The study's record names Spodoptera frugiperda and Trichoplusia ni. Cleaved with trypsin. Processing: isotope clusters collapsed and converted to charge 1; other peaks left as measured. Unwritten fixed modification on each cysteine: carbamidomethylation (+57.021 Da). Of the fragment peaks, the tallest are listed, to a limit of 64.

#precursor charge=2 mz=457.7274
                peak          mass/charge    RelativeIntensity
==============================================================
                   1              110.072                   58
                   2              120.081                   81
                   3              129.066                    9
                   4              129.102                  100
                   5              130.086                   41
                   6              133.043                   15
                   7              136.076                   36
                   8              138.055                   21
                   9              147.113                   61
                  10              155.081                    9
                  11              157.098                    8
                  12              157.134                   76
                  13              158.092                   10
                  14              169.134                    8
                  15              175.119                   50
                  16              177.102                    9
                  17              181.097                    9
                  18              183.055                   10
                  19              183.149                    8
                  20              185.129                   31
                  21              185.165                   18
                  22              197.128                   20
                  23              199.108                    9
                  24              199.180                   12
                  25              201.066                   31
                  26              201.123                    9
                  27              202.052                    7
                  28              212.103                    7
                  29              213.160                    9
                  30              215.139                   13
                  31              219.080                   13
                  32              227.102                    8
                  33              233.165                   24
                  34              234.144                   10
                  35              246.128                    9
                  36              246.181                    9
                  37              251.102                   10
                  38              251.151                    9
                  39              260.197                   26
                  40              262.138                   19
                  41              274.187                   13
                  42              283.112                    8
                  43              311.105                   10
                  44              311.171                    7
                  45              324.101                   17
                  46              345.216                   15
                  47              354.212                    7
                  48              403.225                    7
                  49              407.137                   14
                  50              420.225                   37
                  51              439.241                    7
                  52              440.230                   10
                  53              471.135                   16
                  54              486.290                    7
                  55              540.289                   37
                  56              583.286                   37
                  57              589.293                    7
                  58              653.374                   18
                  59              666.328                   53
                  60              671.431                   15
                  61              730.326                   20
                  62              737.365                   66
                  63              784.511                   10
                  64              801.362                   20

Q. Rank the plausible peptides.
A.
  LAM(ox)YCLK	99%

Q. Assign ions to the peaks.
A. 129.102 is y(1)-H2O; 157.134 is a(2); 737.365 is y(6)-CH4SO; 147.113 is y(1); 666.328 is y(5)-CH4SO; 130.086 is y(1)-NH3; 583.286 is y(4); 420.225 is y(3); 136.076 is imm Y; 185.129 is b(2); 260.197 is y(2); 801.362 is y(6); 730.326 is y(5); 471.135 is internal-M(ox)YC; 133.043 is imm C(cam)

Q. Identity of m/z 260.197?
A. m/z 260.197 is y(2): the last 2 residues (LK), charge 1+.